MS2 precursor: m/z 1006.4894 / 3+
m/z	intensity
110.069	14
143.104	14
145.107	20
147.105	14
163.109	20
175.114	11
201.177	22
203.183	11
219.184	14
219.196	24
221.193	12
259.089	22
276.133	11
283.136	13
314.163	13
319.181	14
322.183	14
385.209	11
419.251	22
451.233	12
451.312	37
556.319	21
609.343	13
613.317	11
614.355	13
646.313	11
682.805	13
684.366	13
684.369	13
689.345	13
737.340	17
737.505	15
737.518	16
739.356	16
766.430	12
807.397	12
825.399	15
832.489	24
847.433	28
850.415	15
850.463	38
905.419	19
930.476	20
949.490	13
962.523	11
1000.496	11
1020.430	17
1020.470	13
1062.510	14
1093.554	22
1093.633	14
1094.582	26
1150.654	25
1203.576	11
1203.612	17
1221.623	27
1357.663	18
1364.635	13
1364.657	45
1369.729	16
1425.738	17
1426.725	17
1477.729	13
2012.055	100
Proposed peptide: (itraq8)-GGHGAYTN(deam)SVDLN(deam)GFQSGVIQASEFR
Posterior probability: 0.60
Next best: (itraq8)-GGHGAYTN(deam)SVDLNGFQSGVIQASEFR via the M+1 peak (prob. 0.20)
The 1 Da shift has two readings: isotope or deamidation.
Measured neutral mass: 3016.446 Da
Assignments (best match): 847.433 (b6) | 1221.623 (y11) | 1093.554 (y10) | 419.251 (b2) | 556.319 (b3) | 930.476 (b7-H2O) | 1425.738 (y13) | 1203.612 (y11-H2O) | 739.356 (b12²⁺) | 825.399 (b14²⁺) | 110.069 (H immonium) | 322.183 (y2) | 1477.729 (b12) | 1364.635 (b11) | 684.369 (b5) | 451.233 (y3) | 1000.496 (p-H2O³⁺)

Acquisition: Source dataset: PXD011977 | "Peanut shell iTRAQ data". Taxon: Arachis hypogaea. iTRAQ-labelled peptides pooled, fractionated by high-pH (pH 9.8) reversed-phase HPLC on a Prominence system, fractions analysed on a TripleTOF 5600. Sample conditions: run type: fraction series; material: shell; extract: high-pH reversed-phase peptide fraction; itraq channels: mixed treatment conditions. The proteins were cleaved with trypsin. Instrument | TripleTOF 5600.